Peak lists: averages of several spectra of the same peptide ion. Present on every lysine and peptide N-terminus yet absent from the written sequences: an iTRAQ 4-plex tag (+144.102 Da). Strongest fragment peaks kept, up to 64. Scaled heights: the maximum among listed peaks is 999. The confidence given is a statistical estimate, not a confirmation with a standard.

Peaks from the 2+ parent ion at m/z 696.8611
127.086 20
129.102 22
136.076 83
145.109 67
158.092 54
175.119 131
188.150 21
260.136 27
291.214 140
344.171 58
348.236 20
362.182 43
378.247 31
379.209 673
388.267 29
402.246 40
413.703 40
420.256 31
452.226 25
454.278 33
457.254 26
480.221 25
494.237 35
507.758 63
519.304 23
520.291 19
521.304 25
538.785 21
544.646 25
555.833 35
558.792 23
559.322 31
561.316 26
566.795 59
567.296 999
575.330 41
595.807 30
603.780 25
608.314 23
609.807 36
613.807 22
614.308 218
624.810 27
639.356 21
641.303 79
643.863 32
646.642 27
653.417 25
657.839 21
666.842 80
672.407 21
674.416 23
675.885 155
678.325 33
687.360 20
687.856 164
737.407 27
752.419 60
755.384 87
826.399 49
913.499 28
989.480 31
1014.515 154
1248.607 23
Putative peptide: DGYKFDGFR
Estimated confidence: 99%
Molecular formula: C59[13C]6H93N15[15N]2O17 | Calculated monoisotopic mass: 1391.7077 Da | Bond coverage: 7 of 8
Fragment assignments: imm(Y) 136.076 | cleaved tag 145.109 | y1-NH3+ 158.092 | y1+ 175.119 | b1+ 260.136 | y3-NH3+ 362.182 | y3+ 379.209 | a3+ 452.226 | y6++ 457.254 | b3+ 480.221 | y4+ 494.237 | b6++ 507.758 | y7++ 538.785 | y8++ 567.296 | b8++ 609.807 | y5+ 641.303 | prec-H2O++ 687.856 | b4+ 752.419 | y6+ 913.499 | b6+ 1014.515

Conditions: Sample origin: Plasmodium falciparum. Acquired with HCD fragmentation.